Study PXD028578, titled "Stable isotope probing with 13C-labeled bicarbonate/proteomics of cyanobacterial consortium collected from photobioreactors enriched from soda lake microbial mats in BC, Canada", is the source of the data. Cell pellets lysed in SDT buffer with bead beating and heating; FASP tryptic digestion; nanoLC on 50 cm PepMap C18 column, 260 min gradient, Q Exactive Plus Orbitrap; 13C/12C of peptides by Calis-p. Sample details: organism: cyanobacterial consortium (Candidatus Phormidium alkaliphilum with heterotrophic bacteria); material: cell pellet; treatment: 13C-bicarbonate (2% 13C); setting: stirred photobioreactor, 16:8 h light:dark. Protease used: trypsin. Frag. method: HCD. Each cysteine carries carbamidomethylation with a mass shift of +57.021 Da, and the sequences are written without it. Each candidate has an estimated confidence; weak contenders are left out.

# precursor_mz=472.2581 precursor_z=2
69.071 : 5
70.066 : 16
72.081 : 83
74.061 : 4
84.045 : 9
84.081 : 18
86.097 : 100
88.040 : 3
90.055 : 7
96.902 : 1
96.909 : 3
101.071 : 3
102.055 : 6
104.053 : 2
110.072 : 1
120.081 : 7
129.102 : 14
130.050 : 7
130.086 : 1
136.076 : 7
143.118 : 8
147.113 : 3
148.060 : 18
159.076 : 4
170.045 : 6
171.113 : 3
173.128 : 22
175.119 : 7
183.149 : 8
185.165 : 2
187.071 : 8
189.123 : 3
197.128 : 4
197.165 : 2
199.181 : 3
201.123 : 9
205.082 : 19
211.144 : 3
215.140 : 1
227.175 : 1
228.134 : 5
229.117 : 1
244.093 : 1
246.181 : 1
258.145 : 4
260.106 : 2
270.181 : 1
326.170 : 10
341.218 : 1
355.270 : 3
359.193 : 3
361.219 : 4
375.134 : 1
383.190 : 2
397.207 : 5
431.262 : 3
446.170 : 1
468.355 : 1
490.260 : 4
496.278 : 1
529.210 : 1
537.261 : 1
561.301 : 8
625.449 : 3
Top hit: SLGTPIDAVA (0.40)
Identified fragments:
* 90.055 = y1
* 189.123 = y2
* 201.123 = b2
* 258.145 = b3
* 359.193 = b4
* 171.113 = y2-H2O
* 173.128 = a2
* 159.076 = int. GT
* 183.149 = int. PI-CO
* 187.071 = int. DA
* 211.144 = int. PI
* 229.117 = int. ID
* 326.170 = int. PID
* 397.207 = int. PIDA
* 496.278 = int. PIDAV
* 70.066 = imm P
* 72.081 = imm V
* 74.061 = imm T
* 86.097 = imm L/I
* 88.040 = imm D